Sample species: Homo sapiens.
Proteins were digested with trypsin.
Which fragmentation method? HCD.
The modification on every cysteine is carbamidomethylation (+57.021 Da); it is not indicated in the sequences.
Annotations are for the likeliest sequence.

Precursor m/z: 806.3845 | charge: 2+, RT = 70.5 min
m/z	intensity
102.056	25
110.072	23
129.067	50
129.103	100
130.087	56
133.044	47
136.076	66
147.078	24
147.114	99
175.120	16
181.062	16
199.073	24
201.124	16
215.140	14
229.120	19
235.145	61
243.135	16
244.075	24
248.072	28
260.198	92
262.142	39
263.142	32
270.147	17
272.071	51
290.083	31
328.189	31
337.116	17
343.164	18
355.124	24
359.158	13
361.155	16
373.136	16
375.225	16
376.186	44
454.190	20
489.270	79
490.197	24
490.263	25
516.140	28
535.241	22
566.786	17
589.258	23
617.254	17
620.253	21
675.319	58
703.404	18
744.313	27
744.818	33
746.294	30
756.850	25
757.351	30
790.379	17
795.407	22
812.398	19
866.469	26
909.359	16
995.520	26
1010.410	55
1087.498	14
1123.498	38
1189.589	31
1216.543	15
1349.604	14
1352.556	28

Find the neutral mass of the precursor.
A neutral mass of 1610.754 Da follows from (m/z − 1.00728) × 2.

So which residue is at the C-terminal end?
That is lysine (K).

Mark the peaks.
{"147.114": "y1", "260.198": "y2", "375.225": "y3", "489.270": "y4", "703.404": "y6", "866.469": "y7", "995.520": "y8", "566.786": "y9++", "1189.589": "y10", "1349.604": "y11", "675.319": "y11++", "756.850": "y12++", "263.142": "b2", "617.254": "b5", "746.294": "b6", "909.359": "b7", "1010.410": "b8", "1123.498": "b9", "1352.556": "b11", "129.103": "y1-H2O", "130.087": "y1-NH3", "235.145": "a2", "589.258": "a5", "201.124": "N[+0.9840]L-CO internal", "215.140": "TI internal", "229.120": "N[+0.9840]L internal", "343.164": "INN[+0.9840] internal", "102.056": "imm. E", "110.072": "imm. H", "133.044": "imm. C(cam)", "136.076": "imm. Y", "757.351": "y12++ M+1"}

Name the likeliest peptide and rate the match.
VYCGHEYTINN[+0.9840]LK - confident

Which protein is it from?
Hydroxyacylglutathione hydrolase, mitochondrial (HAGH, Q16775), residues 217 to 229.

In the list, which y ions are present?
y1, y2, y3, y4, y6, y7, y8, y9, y10, y11 and y12.

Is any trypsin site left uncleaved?
No.

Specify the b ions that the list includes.
b2, b5, b6, b7, b8, b9 and b11.